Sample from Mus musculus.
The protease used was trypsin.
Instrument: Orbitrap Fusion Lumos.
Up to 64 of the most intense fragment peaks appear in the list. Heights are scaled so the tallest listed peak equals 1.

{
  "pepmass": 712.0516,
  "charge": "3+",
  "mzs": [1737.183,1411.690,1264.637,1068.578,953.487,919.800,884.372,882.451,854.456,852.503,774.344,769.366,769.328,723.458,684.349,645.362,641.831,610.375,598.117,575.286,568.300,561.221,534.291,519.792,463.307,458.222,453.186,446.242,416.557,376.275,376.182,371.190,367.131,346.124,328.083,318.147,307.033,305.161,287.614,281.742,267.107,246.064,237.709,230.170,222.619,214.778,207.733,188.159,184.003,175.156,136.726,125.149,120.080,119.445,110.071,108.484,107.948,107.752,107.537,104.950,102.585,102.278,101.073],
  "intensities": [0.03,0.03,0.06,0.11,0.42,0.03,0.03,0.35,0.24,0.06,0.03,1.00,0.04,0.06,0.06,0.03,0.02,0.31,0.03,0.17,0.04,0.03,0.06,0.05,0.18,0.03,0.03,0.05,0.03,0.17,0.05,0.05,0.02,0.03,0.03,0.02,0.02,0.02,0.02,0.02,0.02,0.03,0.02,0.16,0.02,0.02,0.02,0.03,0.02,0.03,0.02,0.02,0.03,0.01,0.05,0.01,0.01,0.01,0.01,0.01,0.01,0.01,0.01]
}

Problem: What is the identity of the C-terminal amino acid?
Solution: Lysine, i.e. K.

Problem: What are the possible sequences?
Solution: (+229.16)-SEEHGLAISEEIFSK(+229.16)
Confidence: near certain
Not ruled out: none

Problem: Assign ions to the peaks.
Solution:
769.37 → b5
953.49 → b7
882.45 → b6
610.38 → y3
854.46 → a6
463.31 → y2
575.29 → b3
376.28 → y1
230.17 → tag ion
1068.58 → y7
852.50 → y5
723.46 → y4
1264.64 → b10-H2O
110.07 → imm H
376.18 → b5-H2O²⁺
446.24 → b2
568.30 → b9-H2O²⁺
1411.69 → b11
120.08 → imm F
346.12 → internal SEE
641.83 → b10²⁺
267.11 → internal EH

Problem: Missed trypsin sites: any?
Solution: Missed sites: 0.

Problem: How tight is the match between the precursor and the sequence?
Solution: -1.4 ppm, based on a calculated m/z of 712.0526.

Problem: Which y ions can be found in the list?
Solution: y1, y2, y3, y4, y5 and y7.